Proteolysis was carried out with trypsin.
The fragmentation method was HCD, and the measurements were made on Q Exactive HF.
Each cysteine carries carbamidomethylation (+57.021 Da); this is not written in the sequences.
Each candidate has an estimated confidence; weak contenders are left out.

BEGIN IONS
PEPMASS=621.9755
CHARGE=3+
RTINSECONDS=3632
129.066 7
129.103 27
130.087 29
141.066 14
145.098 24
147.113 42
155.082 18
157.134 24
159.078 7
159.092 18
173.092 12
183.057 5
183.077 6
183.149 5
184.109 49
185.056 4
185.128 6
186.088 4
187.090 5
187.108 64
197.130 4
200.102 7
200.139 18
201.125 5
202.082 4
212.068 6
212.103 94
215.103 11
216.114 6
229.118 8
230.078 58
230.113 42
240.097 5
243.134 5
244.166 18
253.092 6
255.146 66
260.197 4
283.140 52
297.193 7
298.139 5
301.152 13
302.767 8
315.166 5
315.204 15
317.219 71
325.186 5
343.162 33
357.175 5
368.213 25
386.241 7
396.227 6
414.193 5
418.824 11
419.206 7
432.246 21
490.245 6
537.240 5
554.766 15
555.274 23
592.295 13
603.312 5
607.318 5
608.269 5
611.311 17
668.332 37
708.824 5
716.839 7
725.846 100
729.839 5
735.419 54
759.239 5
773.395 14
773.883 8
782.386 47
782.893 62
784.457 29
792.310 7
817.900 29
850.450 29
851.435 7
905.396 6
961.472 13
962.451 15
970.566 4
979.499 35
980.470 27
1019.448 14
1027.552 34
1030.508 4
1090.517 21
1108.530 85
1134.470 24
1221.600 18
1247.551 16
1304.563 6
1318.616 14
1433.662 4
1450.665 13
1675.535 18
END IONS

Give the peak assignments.
147.113 → y1
260.197 → y2
317.219 → y3
432.246 → y4
735.419 → y6
368.213 → y6^2
850.450 → y7
979.499 → y8
490.245 → y8^2
1108.530 → y9
554.766 → y9^2
1221.600 → y10
611.311 → y10^2
668.332 → y11^2
1450.665 → y12
725.846 → y12^2
782.386 → y13^2
817.900 → y14^2
129.066 → b2
230.113 → b3
301.152 → b4
716.839 → b13^2
129.103 → y1-H2O
130.087 → y1-NH3
961.472 → y8-H2O
962.451 → y8-NH3
1090.517 → y9-H2O
1318.616 → y11-NH3
1433.662 → y12-NH3
773.395 → y13-H2O^2
773.883 → y13-NH3^2
212.103 → b3-H2O
283.140 → b4-H2O
396.227 → b5-H2O
141.066 → int GT-H2O
145.098 → int TA-CO
155.082 → int TA-H2O
157.134 → int AI-CO
159.078 → int GT
173.092 → int TA
185.128 → int AI
201.125 → int ID-CO
202.082 → int DN-CO
229.118 → int ID
230.078 → int DN
243.134 → int IE
343.162 → int IDN
357.175 → int NIE
419.206 → int DFR
782.893 → y13^2 M+1

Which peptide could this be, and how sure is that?
AGTAIDNIEEDFRN[Deamidated]GLK (very strong, 99%)